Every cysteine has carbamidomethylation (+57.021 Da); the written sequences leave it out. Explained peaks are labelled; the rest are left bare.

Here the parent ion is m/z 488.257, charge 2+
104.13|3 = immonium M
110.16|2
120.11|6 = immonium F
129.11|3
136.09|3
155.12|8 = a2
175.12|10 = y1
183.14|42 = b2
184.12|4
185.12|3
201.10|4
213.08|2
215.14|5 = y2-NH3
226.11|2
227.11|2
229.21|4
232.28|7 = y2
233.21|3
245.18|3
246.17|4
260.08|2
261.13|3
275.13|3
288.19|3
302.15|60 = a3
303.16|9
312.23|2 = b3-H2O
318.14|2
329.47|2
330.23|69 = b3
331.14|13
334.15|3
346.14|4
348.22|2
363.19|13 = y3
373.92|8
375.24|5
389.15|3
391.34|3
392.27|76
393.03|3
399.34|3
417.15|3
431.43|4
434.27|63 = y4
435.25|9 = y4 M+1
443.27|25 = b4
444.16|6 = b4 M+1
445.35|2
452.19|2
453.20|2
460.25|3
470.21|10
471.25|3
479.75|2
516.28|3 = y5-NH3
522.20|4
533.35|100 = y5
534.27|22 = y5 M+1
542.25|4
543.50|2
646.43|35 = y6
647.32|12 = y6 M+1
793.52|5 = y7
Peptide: (+27.99)-GPFLVAMGR (confidence 90%)
Molecular formula: C44H70N12O11S; Backbone bonds with an ion: 7 of 8; Taxon: Homo sapiens

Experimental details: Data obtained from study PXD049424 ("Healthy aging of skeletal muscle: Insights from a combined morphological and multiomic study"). The sample is from Homo sapiens. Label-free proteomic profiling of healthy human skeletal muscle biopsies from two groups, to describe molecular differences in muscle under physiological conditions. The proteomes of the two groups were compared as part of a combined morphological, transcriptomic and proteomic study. Sample conditions: material: skeletal muscle biopsy; clinical group: healthy (no neuromuscular disorder); extract: whole tissue protein lysate, tryptic digest. Peptides were produced with trypsin as the protease. The fragmentation method was HCD, and the measurements were made on Orbitrap Fusion Lumos. MS2 resolution: low (0.5 m/z tolerance).